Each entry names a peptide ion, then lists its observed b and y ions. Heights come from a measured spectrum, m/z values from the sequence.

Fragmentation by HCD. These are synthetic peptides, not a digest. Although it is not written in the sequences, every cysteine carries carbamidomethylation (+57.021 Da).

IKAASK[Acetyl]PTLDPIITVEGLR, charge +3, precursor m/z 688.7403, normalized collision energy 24
175.12[2] y1
242.19[3] b2
313.22[1] b3
321.20[2] b6²⁺
337.70[1] y6²⁺
345.22[13] y3
384.26[2] b4
394.24[11] y7²⁺
420.25[5] b8²⁺
471.29[2] b5
474.27[30] y4
476.79[4] b9²⁺
499.31[100] y9²⁺
534.31[33] b10²⁺
556.82[12] y10²⁺
573.34[30] y5
582.83[25] b11²⁺
639.38[22] b12²⁺
641.40[39] b6
674.38[98] y6
695.92[8] b13²⁺
712.41[18] y13²⁺
746.44[8] b14²⁺
787.47[99] y7
797.46[2] y14²⁺
839.50[11] b8
900.55[16] y8
912.02[2] y17²⁺
952.58[16] b9
997.60[65] y9
1067.61[77] b10
1112.63[23] y10
1164.66[2] b11
1225.72[6] y11
1277.75[17] b12
1423.82[2] y13

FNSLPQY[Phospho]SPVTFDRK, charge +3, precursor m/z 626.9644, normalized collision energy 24
262.12[11] b2
303.21[1] y2
333.68[1] y5²⁺
349.15[8] b3
431.74[3] y7²⁺
462.23[2] b4
565.31[1] y4
666.36[4] y5
709.33[100] y11²⁺
765.87[8] y12²⁺
809.39[22] y13²⁺
862.48[3] y7
866.41[5] y14²⁺
1192.54[1] y9

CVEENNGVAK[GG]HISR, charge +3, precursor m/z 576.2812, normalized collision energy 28
175.12[3] y1
256.65[1] y4²⁺
260.11[22] b2
262.15[7] y2
375.24[5] y3
377.72[2] y5²⁺
389.15[5] b3
413.24[5] y6²⁺
462.77[2] y7²⁺
491.28[5] y8²⁺
512.29[14] y4
518.19[1] b4
548.30[7] y9²⁺
605.33[15] y10²⁺
669.85[19] y11²⁺
733.35[1] b12²⁺
734.37[100] y12²⁺
754.43[8] y5
783.90[11] y13²⁺
803.30[3] b7
825.47[24] y6
924.54[3] y7
981.56[5] y8
1095.60[1] y9

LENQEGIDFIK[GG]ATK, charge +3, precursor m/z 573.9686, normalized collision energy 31
147.11[32] y1
243.13[36] b2
248.16[20] y2
281.17[2] y4²⁺
319.20[32] y3
337.71[10] y5²⁺
357.18[7] b3
411.25[11] y6²⁺
468.76[10] y7²⁺
485.24[12] b4
525.30[4] y8²⁺
553.81[5] y9²⁺
561.34[100] y4
614.28[12] b5
618.34[5] y10²⁺
671.30[27] b6
674.42[52] y5
682.36[4] y11²⁺
739.39[17] y12²⁺
784.38[5] b7
803.91[9] y13²⁺
821.49[39] y6
899.41[21] b8
936.51[72] y7
1046.48[5] b9
1049.60[8] y8
1106.62[21] y9
1159.56[2] b10
1235.66[12] y10

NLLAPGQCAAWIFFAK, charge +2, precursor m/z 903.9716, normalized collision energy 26
218.15[2] y2
228.13[19] b2
341.22[43] b3
365.22[2] y3
412.26[19] b4
512.29[5] y4
625.37[2] y5
698.35[75] y12²⁺
733.87[27] y13²⁺
790.41[3] y14²⁺
811.45[4] y6
882.49[3] y7
953.52[3] y8
1113.56[6] y9
1241.61[2] y10
1298.64[5] y11
1395.69[100] y12
1466.72[24] y13
1579.81[3] y14

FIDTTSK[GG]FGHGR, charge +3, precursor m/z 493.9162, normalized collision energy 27
175.12[1] y1
232.14[4] y2
261.16[9] b2
369.20[2] y3
376.19[2] b3
408.22[2] y6²⁺
426.22[7] y4
451.73[6] y7²⁺
502.26[10] y8²⁺
552.78[14] y9²⁺
573.29[10] y5
610.29[100] y10²⁺
666.84[15] y11²⁺
815.43[3] y6
902.46[4] y7
1003.51[2] y8

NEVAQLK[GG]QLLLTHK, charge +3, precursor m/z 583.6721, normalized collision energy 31
147.11[9] y1
244.09[71] b2
284.17[17] y2
306.20[1] y5²⁺
343.16[23] b3
362.74[2] y6²⁺
385.22[25] y3
414.20[7] b4
426.77[2] y7²⁺
449.24[2] b7²⁺
498.30[34] y4
513.27[2] b8²⁺
542.26[4] b5
547.84[16] y8²⁺
604.38[27] y9²⁺
611.39[35] y5
655.34[5] b6
668.41[16] y10²⁺
703.93[100] y11²⁺
724.47[29] y6
753.46[70] y12²⁺
817.98[15] y13²⁺
852.53[29] y7
897.48[2] b7
1025.54[2] b8
1094.67[13] y8
1207.75[11] y9

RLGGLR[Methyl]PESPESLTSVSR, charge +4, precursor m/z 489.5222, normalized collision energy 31
175.12[13] y1
224.63[2] y4²⁺
249.16[3] b5²⁺
262.15[18] y2
275.15[3] y5²⁺
361.22[25] y3
447.27[13] b8²⁺
448.25[65] y4
490.79[70] b9²⁺
503.28[6] b14³⁺
549.30[83] y5
603.83[87] b11²⁺
647.35[100] b12²⁺
662.38[8] y6
703.89[25] b13²⁺
749.42[13] y7

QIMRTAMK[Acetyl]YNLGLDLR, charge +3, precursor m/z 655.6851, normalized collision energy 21
175.12[3] y1
242.15[6] b2
288.20[26] y2
343.71[2] y6²⁺
400.73[3] y7²⁺
403.23[9] y3
416.71[2] b7²⁺
482.27[7] y8²⁺
501.76[30] b8²⁺
516.31[11] y4
567.32[8] y9²⁺
573.34[100] y5
583.30[11] b9²⁺
632.84[6] y10²⁺
640.32[32] b10²⁺
686.42[36] y6
696.86[32] b11²⁺
701.38[5] b6
725.37[2] b12²⁺
796.93[2] y13²⁺
800.46[38] y7
832.42[25] b7
862.45[25] y14²⁺
963.53[25] y8
1002.52[14] b8
1133.63[3] y9
1165.59[6] b9

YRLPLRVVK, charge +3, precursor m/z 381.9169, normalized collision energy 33
147.11[11] y1
246.18[2] y2
265.66[2] b4²⁺
320.17[15] b2
356.25[3] y6²⁺
400.25[100] b6²⁺
433.26[19] b3
449.78[21] b7²⁺
499.32[9] b8²⁺
501.35[2] y4
614.43[2] y5
643.39[5] b5
711.49[3] y6